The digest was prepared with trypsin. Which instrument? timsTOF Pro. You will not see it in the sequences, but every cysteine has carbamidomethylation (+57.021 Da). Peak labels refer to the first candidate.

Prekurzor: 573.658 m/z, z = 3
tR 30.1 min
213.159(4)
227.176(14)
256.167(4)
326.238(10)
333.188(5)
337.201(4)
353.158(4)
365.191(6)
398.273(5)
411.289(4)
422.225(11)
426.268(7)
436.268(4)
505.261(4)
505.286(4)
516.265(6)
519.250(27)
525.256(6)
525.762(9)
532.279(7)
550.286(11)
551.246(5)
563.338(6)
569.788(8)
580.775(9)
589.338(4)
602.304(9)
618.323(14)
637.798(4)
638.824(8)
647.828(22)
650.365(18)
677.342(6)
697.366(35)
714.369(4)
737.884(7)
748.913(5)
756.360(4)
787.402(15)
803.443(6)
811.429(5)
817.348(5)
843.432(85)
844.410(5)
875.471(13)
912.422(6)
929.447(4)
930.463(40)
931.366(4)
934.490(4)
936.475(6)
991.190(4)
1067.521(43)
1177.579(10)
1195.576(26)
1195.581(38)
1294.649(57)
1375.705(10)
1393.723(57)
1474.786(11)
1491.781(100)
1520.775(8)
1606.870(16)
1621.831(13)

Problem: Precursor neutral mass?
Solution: Subtract 1.00728 from the m/z and multiply the result by 3: 1717.952 Da.

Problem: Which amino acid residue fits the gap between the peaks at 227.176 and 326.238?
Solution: They sit 99.062 apart, and that matches valine (V) (residue mass 99.068).

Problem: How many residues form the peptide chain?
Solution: Residues: 17.

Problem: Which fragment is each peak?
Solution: 333.188 y3 +SAR, 519.250 y5 +GE, 618.323 y6 +V, 843.432 y8 +PQ, 422.225 y8++, 930.463 y9 +S, 1067.521 y10 +H, 569.788 y11++ +A, 1195.581 y12 +G, 1294.649 y13 +V, 647.828 y13++, 1393.723 y14 +V, 697.366 y14++, 803.443 y16++ +IV, 227.176 b2 +II, 326.238 b3 +V, 525.256 y10-H2O++, 1177.579 y12-H2O, 638.824 y13-H2O++, 1375.705 y14-H2O, 1474.786 y15-H2O, 737.884 y15-H2O++, 213.159 int(IV), 256.167 int(VVG), 353.158 int(GAHS), 365.191 int(VGAH)

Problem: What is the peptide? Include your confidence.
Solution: IIVVVGAHSPQVGESAR (confidence 99%)

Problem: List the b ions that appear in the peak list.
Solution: b2 and b3.

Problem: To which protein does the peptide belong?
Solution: Bifunctional protein GlmU (glmU, B8GYT1), residues 57 to 73.

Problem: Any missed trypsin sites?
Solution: No site was missed.

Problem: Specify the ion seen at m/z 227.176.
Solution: At m/z 227.176 the ion is b2, which denotes the first 2 residues (II), charge 1+.